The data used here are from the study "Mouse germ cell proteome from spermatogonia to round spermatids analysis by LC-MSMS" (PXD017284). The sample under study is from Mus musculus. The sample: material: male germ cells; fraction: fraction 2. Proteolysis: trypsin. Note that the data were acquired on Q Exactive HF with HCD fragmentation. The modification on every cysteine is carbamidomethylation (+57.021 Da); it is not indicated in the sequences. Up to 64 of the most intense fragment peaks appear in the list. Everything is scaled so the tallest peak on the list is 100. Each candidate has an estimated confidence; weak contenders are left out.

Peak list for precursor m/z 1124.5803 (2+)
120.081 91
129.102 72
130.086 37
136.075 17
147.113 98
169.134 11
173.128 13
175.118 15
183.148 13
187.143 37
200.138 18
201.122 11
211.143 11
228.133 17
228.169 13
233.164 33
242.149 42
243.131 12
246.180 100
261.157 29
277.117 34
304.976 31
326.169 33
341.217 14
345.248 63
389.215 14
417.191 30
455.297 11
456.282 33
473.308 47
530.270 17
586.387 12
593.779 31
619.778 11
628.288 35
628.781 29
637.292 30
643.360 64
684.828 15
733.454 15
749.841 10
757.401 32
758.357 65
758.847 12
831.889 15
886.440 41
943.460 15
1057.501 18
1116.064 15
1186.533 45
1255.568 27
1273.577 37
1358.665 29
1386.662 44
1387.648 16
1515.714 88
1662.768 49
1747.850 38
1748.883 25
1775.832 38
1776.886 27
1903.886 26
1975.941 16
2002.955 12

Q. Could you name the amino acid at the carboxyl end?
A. K (lysine).

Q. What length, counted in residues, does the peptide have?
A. 19 amino acid residues.

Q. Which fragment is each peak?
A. y1 +K 147.113, y2 +V 246.180, y3 +V 345.248, y4 +Q 473.308, y5 +I 586.387, y6 +F 733.454, b3 +RME 417.191, b4 +I 530.270, b5 +I 643.360, b6 +N 757.401, b7 +E 886.440, b8 +G 943.460, b9 +N 1057.501, b10 +E 1186.533, b10++ 593.779, b11 +S 1273.577, b11++ 637.292, b12 +I 1386.662, b13 +E 1515.714, b13++ 758.357, b14 +F 1662.768, b14++ 831.889, b15 +I 1775.832, b16 +Q 1903.886, b17 +V 2002.955, y1-H2O 129.102, y1-NH3 130.086, y2-H2O 228.169, y4-H2O 455.297, y4-NH3 456.282, b11-H2O 1255.568, b11-H2O++ 628.288, b11-NH3++ 628.781, b12-H2O++ 684.828, b13-NH3++ 749.841, a12 1358.665, a15 1747.850, parent-NH3++ 1116.064, int(SI-CO) 173.128, int(IN-CO) 200.138, int(SI) 201.122, int(IN) 228.133, int(FI-CO) 233.164, int(IQ) 242.149, int(EI) 243.131, int(FI) 261.157, int(EF) 277.117, int(IIN) 341.217, int(FIQ) 389.215, immonium F 120.081

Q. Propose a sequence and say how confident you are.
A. RMEIINEGNESIEFIQVVK
Chance of being right: 99%
Runners-up: n/a